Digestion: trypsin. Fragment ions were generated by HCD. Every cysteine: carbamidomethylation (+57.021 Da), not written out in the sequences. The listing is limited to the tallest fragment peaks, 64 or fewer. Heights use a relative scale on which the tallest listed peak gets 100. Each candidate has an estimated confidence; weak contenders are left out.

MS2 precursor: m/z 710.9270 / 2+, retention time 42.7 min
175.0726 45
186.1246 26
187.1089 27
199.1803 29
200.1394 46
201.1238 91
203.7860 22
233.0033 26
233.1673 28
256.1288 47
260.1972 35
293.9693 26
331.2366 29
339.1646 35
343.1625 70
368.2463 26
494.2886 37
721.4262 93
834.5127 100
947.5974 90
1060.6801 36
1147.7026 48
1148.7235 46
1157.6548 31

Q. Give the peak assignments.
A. 175.0726 [b2], 187.1089 [internal SV], 201.1238 [internal SL], 256.1288 [b3-18], 260.1972 [y2], 331.2366 [y3], 343.1625 [b4-18], 721.4262 [y6], 834.5127 [y7], 947.5974 [y8], 1060.6801 [y9], 1147.7026 [y10]

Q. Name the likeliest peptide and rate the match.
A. SSVSLLLLNYALK
Confidence: 99%

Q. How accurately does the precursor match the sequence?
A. The calculated value is m/z 710.9241, and the resulting error is +4.0 ppm.

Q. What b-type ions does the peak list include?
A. b2.

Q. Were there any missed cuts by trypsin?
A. Count: 0.

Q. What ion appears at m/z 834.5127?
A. m/z 834.5127: y7, the last 7 residues (LLNYALK), charge 1+.